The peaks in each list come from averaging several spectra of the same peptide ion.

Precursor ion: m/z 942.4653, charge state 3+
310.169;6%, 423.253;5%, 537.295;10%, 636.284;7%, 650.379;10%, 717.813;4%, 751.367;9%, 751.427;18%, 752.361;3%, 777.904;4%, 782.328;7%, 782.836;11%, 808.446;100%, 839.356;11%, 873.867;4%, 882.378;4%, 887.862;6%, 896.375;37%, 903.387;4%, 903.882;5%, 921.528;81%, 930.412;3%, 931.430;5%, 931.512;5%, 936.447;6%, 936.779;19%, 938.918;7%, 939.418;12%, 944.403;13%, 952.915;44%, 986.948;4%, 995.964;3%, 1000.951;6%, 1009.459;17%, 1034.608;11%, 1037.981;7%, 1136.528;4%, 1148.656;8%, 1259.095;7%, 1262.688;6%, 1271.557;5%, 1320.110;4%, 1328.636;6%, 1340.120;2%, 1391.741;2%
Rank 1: AVGESVAHPEMYYENNLIGTINLYK (0.99)
Theoretical neutral mass: 2824.3742 Da
Intensity explained: 87%
Backbone bonds with an ion: 14 of 24
Fragment annotation: {"y_2": 310.169, "y_3": 423.253, "y_4": 537.295, "y_5": 650.379, "y_6": 751.427, "y_7": 808.446, "y_8": 921.528, "y_9": 1034.608, "y_10": 1148.656, "y_11": 1262.688, "y_12": 1391.741, "y_13++": 777.904, "b_8": 751.367, "b_12": 1271.557, "b_12++": 636.284, "b_13++": 717.813, "b_14++": 782.328, "b_15++": 839.356, "b_16++": 896.375, "b_17++": 952.915, "b_18++": 1009.459, "b_19++": 1037.981, "b_24++": 1340.120, "b_16-NH3++": 887.862, "b_17-NH3++": 944.403, "b_18-NH3++": 1000.951, "b_21-NH3++": 1136.528, "p-H2O+++": 936.447, "p-NH3+++": 936.779, "b_8 isotope": 752.361, "b_14++ isotope": 782.836}

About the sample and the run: The sample was taken from Zea mays. Fragmentation | CID.